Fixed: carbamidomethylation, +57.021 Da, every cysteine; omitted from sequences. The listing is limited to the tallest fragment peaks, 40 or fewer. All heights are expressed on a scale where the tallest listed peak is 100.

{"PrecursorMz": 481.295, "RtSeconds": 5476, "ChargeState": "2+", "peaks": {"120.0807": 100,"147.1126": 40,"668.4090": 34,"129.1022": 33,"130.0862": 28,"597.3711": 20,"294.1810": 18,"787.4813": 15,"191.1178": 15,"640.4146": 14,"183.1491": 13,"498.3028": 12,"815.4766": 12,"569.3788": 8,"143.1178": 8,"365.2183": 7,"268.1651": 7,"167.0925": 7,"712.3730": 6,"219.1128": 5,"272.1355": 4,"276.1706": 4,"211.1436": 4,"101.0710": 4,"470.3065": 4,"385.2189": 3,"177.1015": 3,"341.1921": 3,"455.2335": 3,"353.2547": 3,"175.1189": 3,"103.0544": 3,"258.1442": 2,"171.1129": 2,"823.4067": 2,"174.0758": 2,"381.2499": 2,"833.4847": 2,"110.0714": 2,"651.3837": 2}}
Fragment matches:
* 147.1126 = y1 +K
* 294.1810 = y2 +F
* 365.2183 = y3 +A
* 272.1355 = b2 +RD
* 385.2189 = b3 +I
* 498.3028 = b4 +L
* 597.3711 = b5 +V
* 668.4090 = b6 +A
* 815.4766 = b7 +F
* 129.1022 = y1-H2O
* 130.0862 = y1-NH3
* 276.1706 = y2-H2O
* 651.3837 = b6-NH3
* 470.3065 = a4
* 569.3788 = a5
* 640.4146 = a6
* 787.4813 = a7
* 143.1178 = internal VA-CO
* 171.1129 = internal VA
* 191.1178 = internal AF-CO
* 219.1128 = internal AF
* 120.0807 = immonium F
Top hit: RDILVAFK
Estimated confidence: near certain
PTMs: none
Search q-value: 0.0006
From protein: Proactivator polypeptide-like 1 (PSAPL1, Q6NUJ1)
Location: 417-424
Species: Homo sapiens
Measured neutral mass: 960.575 Da
Order not shown by the fragments: R1-D2

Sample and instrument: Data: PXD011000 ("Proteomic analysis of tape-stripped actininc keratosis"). The sample derives from Homo sapiens. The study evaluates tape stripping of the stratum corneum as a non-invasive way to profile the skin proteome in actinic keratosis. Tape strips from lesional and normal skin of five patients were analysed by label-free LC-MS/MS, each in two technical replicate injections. Conditions of this sample: material: skin stratum corneum (tape strip); clinical group: normal skin. The digest was prepared with trypsin. MS2 spectra: HCD, acquired on Q Exactive.